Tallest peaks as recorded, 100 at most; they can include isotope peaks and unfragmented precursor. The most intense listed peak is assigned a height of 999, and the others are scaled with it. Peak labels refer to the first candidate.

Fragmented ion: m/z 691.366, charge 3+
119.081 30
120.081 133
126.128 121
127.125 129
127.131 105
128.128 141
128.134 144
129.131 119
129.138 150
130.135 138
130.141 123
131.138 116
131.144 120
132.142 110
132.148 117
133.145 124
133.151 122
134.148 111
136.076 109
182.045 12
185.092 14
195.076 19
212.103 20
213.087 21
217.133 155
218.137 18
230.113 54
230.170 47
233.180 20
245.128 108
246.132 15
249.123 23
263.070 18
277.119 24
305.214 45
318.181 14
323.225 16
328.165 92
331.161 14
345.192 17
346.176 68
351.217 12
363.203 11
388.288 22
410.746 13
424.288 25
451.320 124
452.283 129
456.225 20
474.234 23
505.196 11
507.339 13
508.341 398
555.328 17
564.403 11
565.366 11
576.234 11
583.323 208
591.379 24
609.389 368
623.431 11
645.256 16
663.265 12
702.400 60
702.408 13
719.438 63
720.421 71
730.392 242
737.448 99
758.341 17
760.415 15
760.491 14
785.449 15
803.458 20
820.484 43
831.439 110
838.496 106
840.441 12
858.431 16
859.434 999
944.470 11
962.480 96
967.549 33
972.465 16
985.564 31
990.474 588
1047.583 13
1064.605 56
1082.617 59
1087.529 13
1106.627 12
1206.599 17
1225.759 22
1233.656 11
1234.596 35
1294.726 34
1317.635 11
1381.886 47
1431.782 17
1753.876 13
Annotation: y1 +K(tmtpro) 451.320 | y2 +G 508.341 | y3 +T 609.389 | y4 +Q 737.448 | y5 +T 838.496 | y6 +F 985.564 | y7 +P 1082.617 | b1 +(tmtpro)-F 452.283 | b2 +M 583.323 | b3 +F 730.392 | b4 +E 859.434 | b5 +M 990.474 | b6 +P 1087.529 | b7 +F 1234.596 | y3-H2O 591.379 | y4-H2O 719.438 | y4-NH3 720.421 | y5-H2O 820.484 | y5-H2O++ 410.746 | y6-H2O 967.549 | y7-H2O 1064.605 | b5-H2O 972.465 | b8-H2O 1317.635 | a1 424.288 | a2 555.328 | a3 702.400 | a4 831.439 | a5 962.480 | a7 1206.599 | internal TQ-H2O 212.103 | internal PF-CO 217.133 | internal TQ 230.113 | internal PF 245.128 | internal FT 249.123 | internal FE 277.119 | internal PFT-H2O 328.165 | internal TQT 331.161 | internal PFT 346.176 | internal PFTQ 474.234 | F immonium 120.081 | whole tag 305.214 | reporter ion 126.128 | reporter ion 127.125 | reporter ion 127.131 | reporter ion 128.128 | reporter ion 128.134 | reporter ion 129.131 | reporter ion 129.138 | reporter ion 130.135 | reporter ion 130.141 | reporter ion 131.138 | reporter ion 131.144 | reporter ion 132.142 | reporter ion 132.148 | reporter ion 133.145 | reporter ion 133.151 | reporter ion 134.148 | internal PF-CO 13C 218.137 | internal PF 13C 246.132
Match: (tmtpro)-FMFEMPFTQTGK(tmtpro)
ID confidence: confident, 99%
Modifications: a TMTpro tag on the N-terminus and a TMTpro tag on K12; Elemental formula: C84[13C]14H148N16[15N]4O24S2; Intensity explained: 90%; Cleavages seen: 11 of 11; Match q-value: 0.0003; Neutral mass: 2071.076 Da; Residues the ladder does not order: none

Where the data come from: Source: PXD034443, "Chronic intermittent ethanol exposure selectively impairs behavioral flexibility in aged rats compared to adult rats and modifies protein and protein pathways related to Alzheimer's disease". The sample was taken from Rattus norvegicus. Recorded for this sample: material: hippocampus; time: young adult (8 weeks old at start); tmt mix: ethanol gavage and water gavage rats; fraction: 20. The peptides result from digestion with trypsin. The mass spectrometer was Q Exactive HF.